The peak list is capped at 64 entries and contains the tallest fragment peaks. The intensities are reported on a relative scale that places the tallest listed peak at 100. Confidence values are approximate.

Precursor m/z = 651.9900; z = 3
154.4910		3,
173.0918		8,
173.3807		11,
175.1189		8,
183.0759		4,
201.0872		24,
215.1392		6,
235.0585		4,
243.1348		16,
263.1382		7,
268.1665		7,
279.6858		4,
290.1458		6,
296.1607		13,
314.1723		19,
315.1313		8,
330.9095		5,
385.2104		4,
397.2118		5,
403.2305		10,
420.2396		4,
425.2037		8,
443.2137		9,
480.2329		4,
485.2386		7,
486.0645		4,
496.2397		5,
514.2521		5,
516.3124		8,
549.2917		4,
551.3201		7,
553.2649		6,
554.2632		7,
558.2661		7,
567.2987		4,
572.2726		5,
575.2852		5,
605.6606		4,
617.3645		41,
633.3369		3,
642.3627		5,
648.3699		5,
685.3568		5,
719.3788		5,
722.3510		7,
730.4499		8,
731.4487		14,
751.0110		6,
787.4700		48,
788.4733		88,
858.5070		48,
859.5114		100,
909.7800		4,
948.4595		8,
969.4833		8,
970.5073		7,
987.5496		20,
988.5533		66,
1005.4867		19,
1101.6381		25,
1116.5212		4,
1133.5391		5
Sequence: DAQIFFVQGGGDAVETATK
Probability correct: 0.90
Alternatives: none in contention
Precursor mass error: +0.1 ppm; Matched intensity: 9%; Source protein: L-lysine--8-amino-7-oxononanoate transaminase (bioK2, A0A0D8FS89); Protein's organism: Ferrimicrobium acidiphilum; Measured neutral mass: 1952.948 Da
Peaks accounted for: 315.1313: b3 | 420.2396: y4 | 549.2917: y5 | 558.2661: b5-NH3 | 575.2852: b5 | 722.3510: b6 | 948.4595: y10 | 1005.4867: y11 | 1116.5212: y12-NH3 | 1133.5391: y12
Likely also present: EALEAGITLLDR, charge 2, m/z 650.86; its peaks: 175.1189: y1 | 201.0872: b2 | 290.1458: y2 | 314.1723: b3 | 403.2305: y3 | 443.2137: b4 | 514.2521: b5 | 516.3124: y4 | 617.3645: y5 | 730.4499: y6 | 787.4700: y7 | 858.5070: y8 | 987.5496: y9

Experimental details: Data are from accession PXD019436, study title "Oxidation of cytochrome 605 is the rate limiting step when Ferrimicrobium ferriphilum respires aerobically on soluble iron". Organism of origin: Ferrimicrobium acidiphilum DSM 19497. Conditions of this sample: strain: DSM 19497; material: cells. The proteins had been digested by trypsin. Peptides were fragmented with HCD and the spectra were recorded on Orbitrap Fusion.